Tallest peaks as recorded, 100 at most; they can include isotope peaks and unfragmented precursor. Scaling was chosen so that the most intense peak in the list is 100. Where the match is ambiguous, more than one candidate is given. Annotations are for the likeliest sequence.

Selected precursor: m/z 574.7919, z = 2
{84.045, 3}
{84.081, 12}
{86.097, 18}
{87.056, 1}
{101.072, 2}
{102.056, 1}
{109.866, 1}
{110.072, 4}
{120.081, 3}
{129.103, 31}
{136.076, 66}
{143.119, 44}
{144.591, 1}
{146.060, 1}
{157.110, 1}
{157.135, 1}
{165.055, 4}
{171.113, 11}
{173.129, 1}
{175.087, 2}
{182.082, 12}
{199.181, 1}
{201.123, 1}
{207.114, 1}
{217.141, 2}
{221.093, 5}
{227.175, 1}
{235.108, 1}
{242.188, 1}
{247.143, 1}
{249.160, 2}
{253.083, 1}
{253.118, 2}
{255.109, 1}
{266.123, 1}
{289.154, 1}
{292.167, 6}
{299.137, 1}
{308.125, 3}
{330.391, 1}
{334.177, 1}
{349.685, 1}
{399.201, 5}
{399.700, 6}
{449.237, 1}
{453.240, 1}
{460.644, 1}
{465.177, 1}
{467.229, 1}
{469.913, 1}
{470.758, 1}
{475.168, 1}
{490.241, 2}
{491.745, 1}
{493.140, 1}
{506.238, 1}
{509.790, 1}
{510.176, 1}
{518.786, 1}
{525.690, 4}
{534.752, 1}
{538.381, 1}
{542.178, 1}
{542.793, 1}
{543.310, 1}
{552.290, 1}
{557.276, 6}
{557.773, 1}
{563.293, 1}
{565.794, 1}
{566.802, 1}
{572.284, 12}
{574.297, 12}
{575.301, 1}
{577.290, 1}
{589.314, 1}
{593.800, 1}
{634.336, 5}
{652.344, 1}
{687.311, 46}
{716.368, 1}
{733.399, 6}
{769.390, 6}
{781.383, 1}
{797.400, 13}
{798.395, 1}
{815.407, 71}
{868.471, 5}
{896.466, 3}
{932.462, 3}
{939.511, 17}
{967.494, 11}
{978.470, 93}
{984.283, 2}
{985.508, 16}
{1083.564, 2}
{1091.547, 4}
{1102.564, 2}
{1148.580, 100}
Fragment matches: 182.082 (y1); 253.118 (y2); 572.284 (y4); 687.311 (y5); 815.407 (y6); 978.470 (y7); 1091.547 (y8); 171.113 (b2); 334.177 (b3); 289.154 (b5^2); 733.399 (b6); 896.466 (b7); 967.494 (b8); 235.108 (y2-H2O); 797.400 (y6-H2O); 399.201 (y6-H2O^2); 716.368 (b6-NH3); 143.119 (a2); 868.471 (a7); 939.511 (a8); 1148.580 (p); 292.167 (int(YK)); 506.238 (int(DRYA)); 563.293 (int(YKDR)); 84.081 (immonium K-NH3); 86.097 (immonium L/I); 136.076 (immonium Y)
Match: GLYKDRYAY [almost certain]
Formula: C54H77N13O15; Error: +2.6 ppm; Cleavages seen: 8 of 8; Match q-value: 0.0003; Protein match: Intraflagellar transport protein 122 homolog (IFT122, Q9HBG6); Species: Homo sapiens

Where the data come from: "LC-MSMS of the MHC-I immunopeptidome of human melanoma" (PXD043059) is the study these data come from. Sample source (organism): Homo sapiens. Conditions of this sample: extract: MHC class I immunoprecipitated peptides. Undigested sample; no protease applied. Instrument of acquisition: orbitrap.